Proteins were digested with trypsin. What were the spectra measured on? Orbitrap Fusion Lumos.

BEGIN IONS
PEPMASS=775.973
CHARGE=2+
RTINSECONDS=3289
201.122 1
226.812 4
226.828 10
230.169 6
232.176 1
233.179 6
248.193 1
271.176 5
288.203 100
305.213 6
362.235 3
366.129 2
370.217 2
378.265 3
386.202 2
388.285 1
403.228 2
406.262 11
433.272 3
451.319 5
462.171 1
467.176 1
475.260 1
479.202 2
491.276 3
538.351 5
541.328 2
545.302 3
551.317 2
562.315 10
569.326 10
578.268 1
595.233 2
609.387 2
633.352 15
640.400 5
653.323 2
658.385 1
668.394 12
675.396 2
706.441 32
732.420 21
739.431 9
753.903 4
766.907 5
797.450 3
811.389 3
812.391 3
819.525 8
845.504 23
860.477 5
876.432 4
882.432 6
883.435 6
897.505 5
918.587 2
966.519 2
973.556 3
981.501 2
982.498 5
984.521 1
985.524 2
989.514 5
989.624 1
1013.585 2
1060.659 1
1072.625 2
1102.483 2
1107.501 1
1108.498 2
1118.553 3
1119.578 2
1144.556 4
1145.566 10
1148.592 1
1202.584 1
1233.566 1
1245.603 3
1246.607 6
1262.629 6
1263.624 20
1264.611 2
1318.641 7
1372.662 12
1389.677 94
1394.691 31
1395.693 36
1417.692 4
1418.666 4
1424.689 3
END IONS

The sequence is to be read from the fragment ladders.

Precursor: m/z 775.973; charge: 2+; neutral mass: 1549.931 Da.

y ions in order from the C-terminus, measured from water plus a proton (19.018):
y1 451.319: +432.301 = K(+304.21)
y2 538.351: +87.032 = S
y3 609.387: +71.036 = A
y4 706.441: +97.054 = P
y5 819.525: +113.084 = L/I
y6 918.587: +99.062 = V
y7 989.624: +71.037 = A
y8 1060.659: +71.035 = A
Subtract the last y ion from the whole peptide (MH+): 490.28 = a gap consistent with W, or A + D, or E + G, after taking off the terminal +304.21

For the b series, read from the N-terminus and start from a proton (1.007):
b1 362.235: +361.228 = G with the terminal +304.21
b2 491.276: +129.041 = E
b3 562.315: +71.039 = A
b4 633.352: +71.037 = A
b5 732.420: +99.068 = V
b6 845.504: +113.084 = L/I
b8 1013.585: +168.081 = a gap consistent with A + P
Spacing between the final b ion and MH+ minus water: 519.34 = a gap consistent with K(+304.21) + S

Peptide: [+304.2071]-GEAAVLPASK[+304.2071] | calculated mass: 1549.932 Da. The mass differences alone cannot distinguish L from I.

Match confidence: 99%
Peak labels: intact tag (305.213), b1 (362.235), y1 (451.319), b2 (491.276), y2 (538.351), b3 (562.315), y3 (609.387), b4 (633.352), y4 (706.441), b5 (732.420), y5 (819.525), b6 (845.504), y6 (918.587), y7 (989.624), b8 (1013.585), y8 (1060.659)